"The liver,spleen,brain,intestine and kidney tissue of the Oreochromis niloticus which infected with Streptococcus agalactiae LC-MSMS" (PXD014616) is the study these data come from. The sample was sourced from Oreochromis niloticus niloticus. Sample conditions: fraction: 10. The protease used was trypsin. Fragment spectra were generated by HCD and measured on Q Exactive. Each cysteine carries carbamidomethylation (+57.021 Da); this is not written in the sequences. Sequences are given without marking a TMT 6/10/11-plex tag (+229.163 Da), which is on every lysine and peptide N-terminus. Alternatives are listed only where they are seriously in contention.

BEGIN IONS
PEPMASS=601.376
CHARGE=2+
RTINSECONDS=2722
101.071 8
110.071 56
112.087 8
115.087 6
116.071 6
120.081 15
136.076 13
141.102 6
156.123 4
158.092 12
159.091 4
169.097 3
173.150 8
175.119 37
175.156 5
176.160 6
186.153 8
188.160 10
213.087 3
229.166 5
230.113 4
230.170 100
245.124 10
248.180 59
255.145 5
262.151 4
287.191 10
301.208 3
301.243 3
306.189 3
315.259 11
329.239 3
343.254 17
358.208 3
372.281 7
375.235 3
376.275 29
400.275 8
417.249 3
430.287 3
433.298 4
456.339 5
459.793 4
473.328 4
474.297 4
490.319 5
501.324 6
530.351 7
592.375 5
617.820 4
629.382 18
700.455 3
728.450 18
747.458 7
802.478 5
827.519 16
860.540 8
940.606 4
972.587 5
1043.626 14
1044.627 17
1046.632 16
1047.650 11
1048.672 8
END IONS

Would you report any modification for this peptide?
None to report.

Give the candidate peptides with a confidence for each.
GITQVVISR
Match confidence: very high, 99%

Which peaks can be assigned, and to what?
{"y(1) +R": 175.119, "y(2) +S": 262.151, "y(3) +I": 375.235, "y(7)": 802.478, "b(1) +G": 287.191, "b(2) +I": 400.275, "b(3) +T": 501.324, "b(4) +Q": 629.382, "b(5) +V": 728.450, "b(6) +V": 827.519, "b(7) +I": 940.606, "y(1)-17": 158.092, "y(2)-17": 245.124, "y(3)-17": 358.208, "a(2)": 372.281, "a(3)": 473.328, "a(5)": 700.455, "precursor-18^2+": 592.375, "immonium Q": 101.071, "immonium R-17": 112.087, "intact tag": 230.170}

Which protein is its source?
Sidoreflexin (SFXN2, A0A669F050), residues 222 to 230.

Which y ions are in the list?
y1, y2, y3 and y7.